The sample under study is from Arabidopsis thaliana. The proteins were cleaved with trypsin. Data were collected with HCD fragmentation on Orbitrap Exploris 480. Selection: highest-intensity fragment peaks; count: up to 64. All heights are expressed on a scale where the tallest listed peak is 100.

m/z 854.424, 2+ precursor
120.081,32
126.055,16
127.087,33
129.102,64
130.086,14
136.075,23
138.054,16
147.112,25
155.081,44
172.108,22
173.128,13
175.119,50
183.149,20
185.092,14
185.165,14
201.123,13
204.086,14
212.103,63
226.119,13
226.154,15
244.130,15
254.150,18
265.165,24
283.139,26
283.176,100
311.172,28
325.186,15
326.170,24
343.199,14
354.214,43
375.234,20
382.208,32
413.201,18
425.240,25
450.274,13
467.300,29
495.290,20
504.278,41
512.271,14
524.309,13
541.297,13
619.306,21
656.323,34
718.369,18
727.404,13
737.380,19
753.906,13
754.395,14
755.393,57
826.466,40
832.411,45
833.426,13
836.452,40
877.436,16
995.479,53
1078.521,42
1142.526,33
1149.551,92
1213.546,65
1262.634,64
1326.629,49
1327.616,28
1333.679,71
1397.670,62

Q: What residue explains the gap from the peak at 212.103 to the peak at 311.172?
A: The interval measures 99.069 and matches valine (V), residue mass 99.068.

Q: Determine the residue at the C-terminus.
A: That is arginine (R).

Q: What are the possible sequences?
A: GPGVALAM(+15.99)YNVDESIR
Certainty: firm, 99%
Alternatives: -

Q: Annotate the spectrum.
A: {"127.087": "a2+", "136.075": "Imm-Y", "155.081": "b2+", "175.119": "y1+", "212.103": "b3+", "254.150": "internal PGV", "283.176": "a4+", "311.172": "b4+", "325.186": "internal PGVA", "354.214": "a5+", "375.234": "y3+", "382.208": "b5+", "467.300": "a6+", "495.290": "b6+", "504.278": "y4+", "619.306": "y5+", "718.369": "y6+", "832.411": "y7+", "995.479": "y8+", "1078.521": "y9-CH4SO+", "1142.526": "y9+", "1149.551": "y10-CH4SO+", "1213.546": "y10+", "1262.634": "y11-CH4SO+", "1326.629": "y11+", "1333.679": "y12-CH4SO+", "1397.670": "y12+"}